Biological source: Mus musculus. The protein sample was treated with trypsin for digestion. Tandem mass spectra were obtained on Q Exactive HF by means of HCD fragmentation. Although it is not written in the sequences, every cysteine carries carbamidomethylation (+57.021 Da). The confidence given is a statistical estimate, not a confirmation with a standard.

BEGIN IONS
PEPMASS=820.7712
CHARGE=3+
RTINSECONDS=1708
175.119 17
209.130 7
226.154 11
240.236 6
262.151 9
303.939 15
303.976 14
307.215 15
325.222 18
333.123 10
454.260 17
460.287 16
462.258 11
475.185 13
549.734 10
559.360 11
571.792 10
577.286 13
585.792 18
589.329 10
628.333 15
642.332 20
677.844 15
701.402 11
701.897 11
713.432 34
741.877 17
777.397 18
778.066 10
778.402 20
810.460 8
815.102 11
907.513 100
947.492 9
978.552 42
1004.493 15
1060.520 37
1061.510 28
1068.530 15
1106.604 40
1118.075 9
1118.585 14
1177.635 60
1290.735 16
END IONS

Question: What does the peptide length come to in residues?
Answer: 22 residues long.

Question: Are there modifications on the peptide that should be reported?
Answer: Modifications to report: none.

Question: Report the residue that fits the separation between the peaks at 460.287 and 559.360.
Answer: Delta = 99.073; match: valine (V) (residue mass 99.068).

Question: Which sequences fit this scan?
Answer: KPVKDFASCHLAQAPNHVVVSR (prob. 98%)

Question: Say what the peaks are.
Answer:
175.119,y(1)
262.151,y(2)
460.287,y(4)
559.360,y(5)
810.460,y(7)
907.513,y(8)
454.260,y(8)(2+)
978.552,y(9)
1106.604,y(10)
1177.635,y(11)
589.329,y(11)(2+)
1290.735,y(12)
1004.493,y(18)(2+)
1068.530,y(19)(2+)
1118.075,y(20)(2+)
778.066,y(21)(3+)
226.154,b(2)
325.222,b(3)
585.792,b(10)(2+)
642.332,b(11)(2+)
677.844,b(12)(2+)
741.877,b(13)(2+)
777.397,b(14)(2+)
209.130,b(2)-NH3
307.215,b(3)-H2O
577.286,b(10)-NH3(2+)
815.102,prec-NH3(3+)
778.402,y(21)(3+) M+1
1118.585,y(20)(2+) M+1